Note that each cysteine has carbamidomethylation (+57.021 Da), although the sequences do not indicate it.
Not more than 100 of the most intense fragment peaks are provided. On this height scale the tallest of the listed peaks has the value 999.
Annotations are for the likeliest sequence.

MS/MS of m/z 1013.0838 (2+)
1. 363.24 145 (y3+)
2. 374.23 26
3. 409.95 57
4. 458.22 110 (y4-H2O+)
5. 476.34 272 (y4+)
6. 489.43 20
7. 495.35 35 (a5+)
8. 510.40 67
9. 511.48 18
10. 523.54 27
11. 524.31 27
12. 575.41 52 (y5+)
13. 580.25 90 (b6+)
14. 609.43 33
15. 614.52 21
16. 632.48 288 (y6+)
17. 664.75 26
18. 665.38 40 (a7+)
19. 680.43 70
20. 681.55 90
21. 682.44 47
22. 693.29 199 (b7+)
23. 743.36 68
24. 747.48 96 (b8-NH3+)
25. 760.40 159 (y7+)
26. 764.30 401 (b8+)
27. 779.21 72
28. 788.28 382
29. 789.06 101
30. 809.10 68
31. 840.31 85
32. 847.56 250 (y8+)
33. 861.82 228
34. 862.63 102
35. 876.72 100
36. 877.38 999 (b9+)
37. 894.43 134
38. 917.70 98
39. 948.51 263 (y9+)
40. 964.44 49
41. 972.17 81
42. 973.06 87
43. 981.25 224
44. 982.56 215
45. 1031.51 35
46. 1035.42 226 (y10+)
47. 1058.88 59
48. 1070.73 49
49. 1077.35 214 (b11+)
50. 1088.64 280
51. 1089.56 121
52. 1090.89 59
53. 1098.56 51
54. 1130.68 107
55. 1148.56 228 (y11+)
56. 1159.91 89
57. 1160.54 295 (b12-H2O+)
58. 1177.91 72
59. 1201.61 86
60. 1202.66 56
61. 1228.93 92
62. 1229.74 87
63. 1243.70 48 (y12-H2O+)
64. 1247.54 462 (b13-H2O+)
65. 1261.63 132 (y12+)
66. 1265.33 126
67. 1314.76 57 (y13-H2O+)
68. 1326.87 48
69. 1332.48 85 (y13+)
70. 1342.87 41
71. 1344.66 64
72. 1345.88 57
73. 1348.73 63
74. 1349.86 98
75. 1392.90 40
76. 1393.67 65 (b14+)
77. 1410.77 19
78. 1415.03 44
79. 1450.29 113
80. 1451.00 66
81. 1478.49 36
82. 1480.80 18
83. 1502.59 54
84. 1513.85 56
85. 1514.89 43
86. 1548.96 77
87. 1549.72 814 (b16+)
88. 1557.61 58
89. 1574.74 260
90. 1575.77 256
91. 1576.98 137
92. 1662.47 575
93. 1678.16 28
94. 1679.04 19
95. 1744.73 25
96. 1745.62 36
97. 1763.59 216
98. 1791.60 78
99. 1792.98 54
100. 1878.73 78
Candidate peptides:
* (+26.02)-VLNGLGIAIISTSQGVLTDK	0.90
Mods: an acetaldehyde adduct on the N-terminus; Error: +0.6 ppm; Matched intensity: 47%; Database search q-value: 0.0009; Species: Bacillus subtilis; Observed mass: 2024.153 Da

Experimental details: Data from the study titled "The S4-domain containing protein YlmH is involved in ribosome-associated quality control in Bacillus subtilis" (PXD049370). The sample material stems from Bacillus subtilis subsp. subtilis str. 168. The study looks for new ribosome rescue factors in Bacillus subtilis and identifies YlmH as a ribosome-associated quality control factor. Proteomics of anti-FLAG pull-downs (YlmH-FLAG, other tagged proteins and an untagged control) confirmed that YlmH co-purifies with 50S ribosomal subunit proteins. Protease for the digest: trypsin. The peptides were measured on Q Exactive Plus. Fragment masses are of low resolution, good to about 0.5 m/z.